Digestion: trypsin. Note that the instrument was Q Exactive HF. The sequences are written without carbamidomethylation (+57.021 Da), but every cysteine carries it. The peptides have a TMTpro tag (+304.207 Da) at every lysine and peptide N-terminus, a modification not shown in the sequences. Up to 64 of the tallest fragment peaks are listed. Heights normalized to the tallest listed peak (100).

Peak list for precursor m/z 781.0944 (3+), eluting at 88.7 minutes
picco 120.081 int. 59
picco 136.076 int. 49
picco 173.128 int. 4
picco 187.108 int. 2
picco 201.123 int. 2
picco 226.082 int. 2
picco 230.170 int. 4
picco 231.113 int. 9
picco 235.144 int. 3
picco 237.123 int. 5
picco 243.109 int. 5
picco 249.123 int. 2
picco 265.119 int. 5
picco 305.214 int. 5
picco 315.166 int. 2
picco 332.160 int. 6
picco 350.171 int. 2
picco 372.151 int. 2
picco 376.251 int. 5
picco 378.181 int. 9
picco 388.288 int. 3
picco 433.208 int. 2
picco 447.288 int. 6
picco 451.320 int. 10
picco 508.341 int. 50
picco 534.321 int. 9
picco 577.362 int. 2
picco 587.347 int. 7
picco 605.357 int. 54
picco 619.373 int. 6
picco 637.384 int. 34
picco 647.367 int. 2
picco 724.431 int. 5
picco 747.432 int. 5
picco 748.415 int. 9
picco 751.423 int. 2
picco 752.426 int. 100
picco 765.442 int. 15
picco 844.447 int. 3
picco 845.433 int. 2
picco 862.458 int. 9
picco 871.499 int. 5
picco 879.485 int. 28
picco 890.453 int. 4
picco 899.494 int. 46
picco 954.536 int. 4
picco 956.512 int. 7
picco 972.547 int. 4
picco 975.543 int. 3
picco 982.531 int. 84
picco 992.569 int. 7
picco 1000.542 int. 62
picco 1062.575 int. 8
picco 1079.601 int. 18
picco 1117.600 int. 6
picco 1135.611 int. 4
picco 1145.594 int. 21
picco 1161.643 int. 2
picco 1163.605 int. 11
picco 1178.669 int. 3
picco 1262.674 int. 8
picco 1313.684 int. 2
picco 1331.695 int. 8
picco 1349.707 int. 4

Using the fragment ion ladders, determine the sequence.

For precursor m/z 781.0944 and charge 3+: neutral mass 2340.261 Da.

y series, reading in from the C-terminus, initial value water plus a proton (19.018):
y1 451.320: +432.302 = K(+304.21)
y2 508.341: +57.021 = G
y3 637.384: +129.043 = E
y4 765.442: +128.058 = Q
y5 879.485: +114.043 = N
y6 992.569: +113.084 = L/I
y7 1079.601: +87.032 = S
y8 1178.669: +99.068 = V
Last y -> MH+ (whole peptide): 1162.60 = an unresolved gap

b-ion series, N-terminus onward, starting at 1.007 (a proton):
b1 376.251: +375.244 = A with the terminal +304.21
b2 447.288: +71.037 = A
b3 534.321: +87.033 = S
b4 605.357: +71.036 = A
b5 752.426: +147.069 = F
b6 899.494: +147.068 = F
b7 1000.542: +101.048 = T
b8 1163.605: +163.063 = Y
b9 1262.674: +99.069 = V
b10 1349.707: +87.033 = S

The matched peptide is AASAFFTYVSLNQEGK, calculated mass 2340.261 Da. Note that the steps do not separate L from I.

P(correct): 99%
Fragment assignments:
| m/z | ion |
|---|---|
| 120.081 | Imm-F |
| 136.076 | Imm-Y |
| 173.128 | int SL-CO |
| 187.108 | int VS |
| 201.123 | int SL |
| 231.113 | int FT-H2O |
| 237.123 | int TY-CO |
| 243.109 | int NQ |
| 249.123 | int FT |
| 265.119 | int TY |
| 305.214 | cleaved tag |
| 315.166 | int SLN |
| 332.160 | int YVS-H2O |
| 350.171 | int YVS |
| 372.151 | int NQE |
| 376.251 | b1 |
| 447.288 | b2 |
| 451.320 | y1 |
| 508.341 | y2 |
| 534.321 | b3 |
| 577.362 | a4 |
| 587.347 | b4-H2O |
| 605.357 | b4 |
| 619.373 | y3-H2O |
| 637.384 | y3 |
| 724.431 | a5 |
| 747.432 | y4-H2O |
| 748.415 | y4-NH3 |
| 752.426 | b5 |
| 765.442 | y4 |
| 862.458 | y5-NH3 |
| 871.499 | a6 |
| 879.485 | y5 |
| 899.494 | b6 |
| 972.547 | a7 |
| 975.543 | y6-NH3 |
| 982.531 | b7-H2O |
| 992.569 | y6 |
| 1000.542 | b7 |
| 1062.575 | y7-NH3 |
| 1079.601 | y7 |
| 1135.611 | a8 |
| 1145.594 | b8-H2O |
| 1161.643 | y8-NH3 |
| 1163.605 | b8 |
| 1178.669 | y8 |
| 1262.674 | b9 |
| 1331.695 | b10-H2O |
| 1349.707 | b10 |